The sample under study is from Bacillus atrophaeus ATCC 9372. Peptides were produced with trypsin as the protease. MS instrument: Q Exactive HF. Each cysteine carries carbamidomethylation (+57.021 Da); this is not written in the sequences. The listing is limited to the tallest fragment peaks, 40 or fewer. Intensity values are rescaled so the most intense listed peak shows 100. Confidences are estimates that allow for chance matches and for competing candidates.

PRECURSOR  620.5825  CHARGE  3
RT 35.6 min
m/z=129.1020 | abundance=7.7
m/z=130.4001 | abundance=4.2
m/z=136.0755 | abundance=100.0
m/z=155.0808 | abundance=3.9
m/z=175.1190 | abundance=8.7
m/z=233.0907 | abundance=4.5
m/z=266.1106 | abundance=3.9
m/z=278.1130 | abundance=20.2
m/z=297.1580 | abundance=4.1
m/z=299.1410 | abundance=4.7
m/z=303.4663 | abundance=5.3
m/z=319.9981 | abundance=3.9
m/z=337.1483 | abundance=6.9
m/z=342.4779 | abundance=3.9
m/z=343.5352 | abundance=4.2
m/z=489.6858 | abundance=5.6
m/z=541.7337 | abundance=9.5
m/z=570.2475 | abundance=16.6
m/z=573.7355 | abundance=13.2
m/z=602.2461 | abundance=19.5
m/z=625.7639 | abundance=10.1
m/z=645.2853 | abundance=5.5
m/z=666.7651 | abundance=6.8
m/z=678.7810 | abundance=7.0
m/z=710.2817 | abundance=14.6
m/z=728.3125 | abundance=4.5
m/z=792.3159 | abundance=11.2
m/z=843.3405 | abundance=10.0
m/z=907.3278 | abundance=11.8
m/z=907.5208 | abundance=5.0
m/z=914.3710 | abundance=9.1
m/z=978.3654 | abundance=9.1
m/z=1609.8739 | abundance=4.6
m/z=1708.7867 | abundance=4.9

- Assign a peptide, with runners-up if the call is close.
  GGYYSEGPAADM[Oxidation]EM[Oxidation]GHR (near certain)

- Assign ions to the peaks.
  136.0755: imm. Y | 278.1130: b3+ | 602.2461: y11++ | 570.2475: y11-CH4SO++ | 710.2817: y13++ | 573.7355: y10++ | 907.3278: y7+ | 792.3159: y6+ | 843.3405: y7-CH4SO+ | 541.7337: y10-CH4SO++ | 978.3654: y8+ | 914.3710: y8-CH4SO+ | 175.1190: y1+ | 666.7651: y12++ | 489.6858: y8++ | 645.2853: y5+ | 728.3125: y6-CH4SO+ | 155.0808: GP internal

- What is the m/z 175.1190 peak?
  Identity of m/z 175.1190: y1+ - the last residue (R), charge 1+.